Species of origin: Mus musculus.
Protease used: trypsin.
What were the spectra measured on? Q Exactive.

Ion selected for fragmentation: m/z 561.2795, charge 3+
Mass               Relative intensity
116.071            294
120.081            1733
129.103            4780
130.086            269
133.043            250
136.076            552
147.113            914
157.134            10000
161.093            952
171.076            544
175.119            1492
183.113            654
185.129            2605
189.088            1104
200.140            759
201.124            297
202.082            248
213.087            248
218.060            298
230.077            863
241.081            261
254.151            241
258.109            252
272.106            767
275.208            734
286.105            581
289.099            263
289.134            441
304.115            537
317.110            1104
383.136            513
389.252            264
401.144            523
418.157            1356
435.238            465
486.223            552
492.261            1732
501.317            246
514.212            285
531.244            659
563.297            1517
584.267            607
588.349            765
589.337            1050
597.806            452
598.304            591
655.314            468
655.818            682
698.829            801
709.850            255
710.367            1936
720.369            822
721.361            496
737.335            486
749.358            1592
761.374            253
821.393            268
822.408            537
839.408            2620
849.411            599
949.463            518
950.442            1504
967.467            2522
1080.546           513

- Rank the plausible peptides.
  AITSDNIQEFAGC(cam)KK
Conf.: near certain, 99%

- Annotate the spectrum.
  147.113 -> y1, 275.208 -> y2, 435.238 -> y3, 492.261 -> y4, 563.297 -> y5, 710.367 -> y6, 839.408 -> y7, 967.467 -> y8, 1080.546 -> y9, 597.806 -> y10++, 655.314 -> y11++, 698.829 -> y12++, 749.358 -> y13++, 185.129 -> b2, 129.103 -> y1-H2O, 130.086 -> y1-NH3, 821.393 -> y7-H2O, 949.463 -> y8-H2O, 950.442 -> y8-NH3, 584.267 -> b6-H2O, 157.134 -> a2, 161.093 -> int TS-CO, 171.076 -> int TS-H2O, 189.088 -> int TS, 202.082 -> int DN-CO, 218.060 -> int GC(cam), 230.077 -> int DN, 258.109 -> int QE, 286.105 -> int TSD-H2O, 289.099 -> int AGC(cam), 289.134 -> int C(cam)K, 304.115 -> int TSD, 317.110 -> int SDN, 418.157 -> int TSDN, 120.081 -> imm. F, 133.043 -> imm. C(cam), 598.304 -> y10++ isotope, 655.818 -> y11++ isotope

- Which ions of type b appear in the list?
  b2.